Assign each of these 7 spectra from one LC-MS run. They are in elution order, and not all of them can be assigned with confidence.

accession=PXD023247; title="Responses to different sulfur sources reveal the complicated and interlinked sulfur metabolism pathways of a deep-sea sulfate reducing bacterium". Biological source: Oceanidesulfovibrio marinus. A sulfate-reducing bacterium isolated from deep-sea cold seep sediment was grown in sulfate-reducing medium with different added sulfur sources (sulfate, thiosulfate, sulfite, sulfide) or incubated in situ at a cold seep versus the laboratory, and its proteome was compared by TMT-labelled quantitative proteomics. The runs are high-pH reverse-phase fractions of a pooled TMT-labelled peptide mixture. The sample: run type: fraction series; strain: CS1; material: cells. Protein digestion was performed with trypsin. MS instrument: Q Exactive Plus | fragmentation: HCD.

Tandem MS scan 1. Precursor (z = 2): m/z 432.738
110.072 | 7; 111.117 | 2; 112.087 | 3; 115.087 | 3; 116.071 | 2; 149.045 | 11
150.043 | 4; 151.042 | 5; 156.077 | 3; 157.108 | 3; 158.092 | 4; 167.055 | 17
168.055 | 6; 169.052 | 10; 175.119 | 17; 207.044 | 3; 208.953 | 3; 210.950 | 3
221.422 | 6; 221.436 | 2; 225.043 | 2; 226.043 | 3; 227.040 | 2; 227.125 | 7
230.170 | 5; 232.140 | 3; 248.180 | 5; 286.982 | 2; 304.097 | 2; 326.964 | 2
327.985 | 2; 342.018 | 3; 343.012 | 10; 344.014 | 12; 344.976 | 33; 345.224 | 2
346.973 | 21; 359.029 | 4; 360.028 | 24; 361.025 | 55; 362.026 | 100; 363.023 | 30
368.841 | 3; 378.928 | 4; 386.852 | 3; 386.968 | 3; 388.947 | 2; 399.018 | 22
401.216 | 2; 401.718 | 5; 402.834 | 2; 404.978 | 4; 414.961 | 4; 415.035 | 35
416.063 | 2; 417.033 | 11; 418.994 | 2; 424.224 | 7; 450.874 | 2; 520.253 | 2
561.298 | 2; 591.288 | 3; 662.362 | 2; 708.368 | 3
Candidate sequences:
  RFSEAVR (80%)
Fragment matches: imm R-NH3 = 112.087; y1-H2O = 157.108; y1-NH3 = 158.092; y1 = 175.119; y3 = 345.224; precursor-NH3(2+) = 424.224; b4 = 520.253; y5 = 561.298; b5 = 591.288; y6 = 708.368

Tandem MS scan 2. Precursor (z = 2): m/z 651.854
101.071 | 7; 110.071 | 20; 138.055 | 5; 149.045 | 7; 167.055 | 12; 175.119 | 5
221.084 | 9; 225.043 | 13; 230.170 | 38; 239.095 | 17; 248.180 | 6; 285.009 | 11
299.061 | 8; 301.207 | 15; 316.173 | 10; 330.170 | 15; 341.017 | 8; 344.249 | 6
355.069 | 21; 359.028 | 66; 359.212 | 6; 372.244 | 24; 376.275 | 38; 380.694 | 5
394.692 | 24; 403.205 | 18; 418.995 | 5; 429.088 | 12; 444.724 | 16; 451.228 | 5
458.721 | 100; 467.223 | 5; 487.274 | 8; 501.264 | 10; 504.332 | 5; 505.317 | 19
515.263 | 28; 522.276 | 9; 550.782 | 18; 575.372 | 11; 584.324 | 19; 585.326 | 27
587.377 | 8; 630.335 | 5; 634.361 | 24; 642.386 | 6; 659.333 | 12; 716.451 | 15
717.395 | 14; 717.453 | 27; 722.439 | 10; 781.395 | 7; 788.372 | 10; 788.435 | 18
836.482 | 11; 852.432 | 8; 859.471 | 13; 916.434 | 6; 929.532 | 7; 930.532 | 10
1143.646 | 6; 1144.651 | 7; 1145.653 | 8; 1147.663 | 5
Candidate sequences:
  TDLHNFAQK[+229.1629] (90%)
Fragment matches: imm Q = 101.071; imm H = 110.071; cleaved tag = 230.170; y1 = 376.275; b4 = 467.223; y6(2+) = 487.274; y2 = 504.332; y3 = 575.372; y4 = 722.439; y5 = 836.482

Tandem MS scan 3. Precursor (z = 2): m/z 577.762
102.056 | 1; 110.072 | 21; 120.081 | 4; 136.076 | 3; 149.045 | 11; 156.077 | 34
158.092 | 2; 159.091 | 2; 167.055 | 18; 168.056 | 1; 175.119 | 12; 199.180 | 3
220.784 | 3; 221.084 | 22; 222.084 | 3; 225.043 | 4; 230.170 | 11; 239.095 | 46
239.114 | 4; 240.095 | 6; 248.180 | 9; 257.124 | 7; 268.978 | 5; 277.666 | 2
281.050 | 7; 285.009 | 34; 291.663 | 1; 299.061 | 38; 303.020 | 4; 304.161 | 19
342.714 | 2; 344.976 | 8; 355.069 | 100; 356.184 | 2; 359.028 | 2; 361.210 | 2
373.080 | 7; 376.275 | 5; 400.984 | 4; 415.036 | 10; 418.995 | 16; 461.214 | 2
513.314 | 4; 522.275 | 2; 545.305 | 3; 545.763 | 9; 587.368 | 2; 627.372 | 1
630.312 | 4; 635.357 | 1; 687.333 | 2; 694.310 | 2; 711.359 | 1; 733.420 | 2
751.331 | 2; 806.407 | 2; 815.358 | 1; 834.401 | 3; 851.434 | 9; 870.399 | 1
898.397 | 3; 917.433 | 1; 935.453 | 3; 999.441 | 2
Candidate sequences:
  [+229.1629]-MM[+15.9949]ADGFTH (65%)
Fragment matches: imm H = 110.072; imm F = 120.081; y1 = 156.077; cleaved tag = 230.170; y2-H2O = 239.114; y2 = 257.124; b1 = 361.210; y4 = 461.214; precursor-CH4SO(2+) = 545.763; b4-CH4SO = 630.312; b5-CH4SO = 687.333; b4 = 694.310; b5 = 751.331; b6-CH4SO = 834.401; a6 = 870.399; b6 = 898.397; b7-CH4SO = 935.453; b7 = 999.441

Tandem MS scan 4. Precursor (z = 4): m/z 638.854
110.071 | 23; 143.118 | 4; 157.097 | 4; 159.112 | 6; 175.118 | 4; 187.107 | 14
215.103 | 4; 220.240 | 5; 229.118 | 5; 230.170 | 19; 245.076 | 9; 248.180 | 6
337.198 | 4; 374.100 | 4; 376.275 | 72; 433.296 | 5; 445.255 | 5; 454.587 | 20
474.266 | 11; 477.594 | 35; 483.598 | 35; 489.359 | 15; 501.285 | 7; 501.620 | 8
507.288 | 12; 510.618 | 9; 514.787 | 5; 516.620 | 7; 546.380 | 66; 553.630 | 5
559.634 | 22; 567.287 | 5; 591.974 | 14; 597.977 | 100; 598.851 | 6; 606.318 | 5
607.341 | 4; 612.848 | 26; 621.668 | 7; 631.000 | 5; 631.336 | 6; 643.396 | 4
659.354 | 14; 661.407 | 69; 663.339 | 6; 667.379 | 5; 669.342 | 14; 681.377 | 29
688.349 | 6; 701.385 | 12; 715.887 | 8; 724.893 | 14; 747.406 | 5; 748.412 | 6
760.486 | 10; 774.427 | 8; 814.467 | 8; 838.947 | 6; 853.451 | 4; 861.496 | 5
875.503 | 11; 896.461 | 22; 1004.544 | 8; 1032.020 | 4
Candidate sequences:
  [+229.1629]-N[+0.9840]LSNNVRPVHSVEDVDGLK[+229.1629] isolated at M+1 (50%)
  [+229.1629]-NLSN[+0.9840]NVRPVHSVEDVDGLK[+229.1629] isolated at M+1 (30%)
Fragment matches, taking the likeliest candidate: imm H = 110.071; int(SV-CO) = 159.112; int(SV) = 187.107; int(DV) = 215.103; int(VE) = 229.118; cleaved tag = 230.170; int(ED) = 245.076; y1 = 376.275; b10(3+) = 454.587; b11(3+) = 483.598; y2 = 489.359; b7(2+) = 514.787; b12(3+) = 516.620; y3 = 546.380; b13(3+) = 559.634; b14(3+) = 597.977; b9(2+) = 612.848; b15(3+) = 631.000; b15(3+)+i = 631.336; y4-H2O = 643.396; b4 = 659.354; y4 = 661.407; b16(3+) = 669.342; b10(2+) = 681.377; b17(3+) = 688.349; b11-H2O(2+) = 715.887; b11(2+) = 724.893; b12(2+) = 774.427; b13(2+) = 838.947; y6 = 875.503; b14(2+) = 896.461; y7 = 1004.544; b17(2+) = 1032.020

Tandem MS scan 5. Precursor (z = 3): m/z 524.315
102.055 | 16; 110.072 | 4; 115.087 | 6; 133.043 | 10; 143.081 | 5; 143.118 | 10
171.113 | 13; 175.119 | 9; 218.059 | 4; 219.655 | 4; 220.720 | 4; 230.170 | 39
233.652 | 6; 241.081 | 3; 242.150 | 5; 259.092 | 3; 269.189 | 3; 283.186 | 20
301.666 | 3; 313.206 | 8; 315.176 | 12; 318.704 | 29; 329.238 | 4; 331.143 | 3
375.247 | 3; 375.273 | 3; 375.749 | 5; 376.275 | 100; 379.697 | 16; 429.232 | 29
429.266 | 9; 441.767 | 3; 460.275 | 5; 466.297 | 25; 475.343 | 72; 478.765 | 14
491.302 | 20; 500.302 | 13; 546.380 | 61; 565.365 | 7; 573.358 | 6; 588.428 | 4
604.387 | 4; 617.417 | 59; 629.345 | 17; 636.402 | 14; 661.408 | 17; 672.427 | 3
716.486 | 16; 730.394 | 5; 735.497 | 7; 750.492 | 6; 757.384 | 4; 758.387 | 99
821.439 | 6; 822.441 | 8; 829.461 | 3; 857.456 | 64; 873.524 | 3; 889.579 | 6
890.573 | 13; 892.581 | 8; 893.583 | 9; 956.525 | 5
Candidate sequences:
  [+229.1629]-VHVALC[+57.0215]GLDK[+229.1629] isolated at M+1 (99%)
Fragment matches: imm H = 110.072; imm C(cam) = 133.043; cleaved tag = 230.170; b2(2+) = 233.652; b3(2+) = 283.186; b4(2+) = 318.704; b1 = 329.238; int(LC[+57.0215]G) = 331.143; b5(2+) = 375.247; b5(2+)+i = 375.749; y1 = 376.275; b2 = 466.297; y2 = 491.302; b3 = 565.365; y3 = 604.387; b4 = 636.402; y4 = 661.408; y5 = 821.439; y5+i = 822.441

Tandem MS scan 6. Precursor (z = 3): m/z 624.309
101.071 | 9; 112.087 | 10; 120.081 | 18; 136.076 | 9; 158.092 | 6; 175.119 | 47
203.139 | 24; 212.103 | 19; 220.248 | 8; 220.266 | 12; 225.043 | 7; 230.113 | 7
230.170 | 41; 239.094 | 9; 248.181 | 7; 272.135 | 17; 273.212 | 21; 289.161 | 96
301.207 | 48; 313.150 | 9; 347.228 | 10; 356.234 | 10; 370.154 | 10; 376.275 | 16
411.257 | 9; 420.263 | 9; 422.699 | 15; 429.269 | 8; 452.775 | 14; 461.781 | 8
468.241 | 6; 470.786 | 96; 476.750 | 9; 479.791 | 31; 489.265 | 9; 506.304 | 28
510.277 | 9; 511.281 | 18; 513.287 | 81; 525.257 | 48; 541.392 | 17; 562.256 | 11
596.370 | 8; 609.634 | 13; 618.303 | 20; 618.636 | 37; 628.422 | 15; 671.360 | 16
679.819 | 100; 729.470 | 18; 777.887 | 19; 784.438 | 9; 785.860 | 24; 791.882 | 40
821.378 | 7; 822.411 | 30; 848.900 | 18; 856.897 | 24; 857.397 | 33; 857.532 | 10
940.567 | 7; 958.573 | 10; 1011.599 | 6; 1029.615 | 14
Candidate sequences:
  [+229.1629]-APDGTLQDFLSGENR + a sodium ion in place of a proton (+21.982 Da) (site open) (90%)
Fragment matches: imm Q = 101.071; imm R-NH3 = 112.087; imm F = 120.081; y1-NH3 = 158.092; y1 = 175.119; cleaved tag = 230.170; y2-NH3 = 272.135; a1 = 273.212; y2 = 289.161; b1 = 301.207; b3 = 513.287; y5 = 562.256; precursor-H2O(3+) = 618.303; precursor-NH3(3+) = 618.636; b5 = 671.360; y12(2+) = 679.819; b6 = 784.438; y14(2+) = 785.860; y7 = 822.411

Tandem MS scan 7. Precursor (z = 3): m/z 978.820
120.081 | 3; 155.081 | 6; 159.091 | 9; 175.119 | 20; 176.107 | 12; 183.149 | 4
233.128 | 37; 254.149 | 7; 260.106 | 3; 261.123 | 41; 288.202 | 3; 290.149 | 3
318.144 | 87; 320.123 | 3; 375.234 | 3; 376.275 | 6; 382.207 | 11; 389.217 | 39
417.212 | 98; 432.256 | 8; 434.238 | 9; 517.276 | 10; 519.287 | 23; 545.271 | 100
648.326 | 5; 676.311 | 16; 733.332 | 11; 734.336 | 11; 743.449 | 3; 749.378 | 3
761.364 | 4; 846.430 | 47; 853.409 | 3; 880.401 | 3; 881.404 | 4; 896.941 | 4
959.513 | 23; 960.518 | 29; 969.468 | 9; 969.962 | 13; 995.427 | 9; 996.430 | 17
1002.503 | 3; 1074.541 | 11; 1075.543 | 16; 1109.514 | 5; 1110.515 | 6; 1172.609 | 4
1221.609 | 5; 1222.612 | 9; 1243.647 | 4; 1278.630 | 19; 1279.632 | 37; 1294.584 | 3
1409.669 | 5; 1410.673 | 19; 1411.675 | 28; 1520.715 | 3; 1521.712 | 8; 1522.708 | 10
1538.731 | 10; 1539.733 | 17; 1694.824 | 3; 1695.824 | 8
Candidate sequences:
  [+229.1629]-ADLTLM[+15.9949]EDC[+57.0215]PLWAGLSDADTHK[+229.1629] isolated at M+1 (45%)
Fragment matches: imm W = 159.091; y1 = 376.275; b5 = 743.449; y7 = 1002.503; y9 = 1172.609; y10 = 1243.647; b9 = 1294.584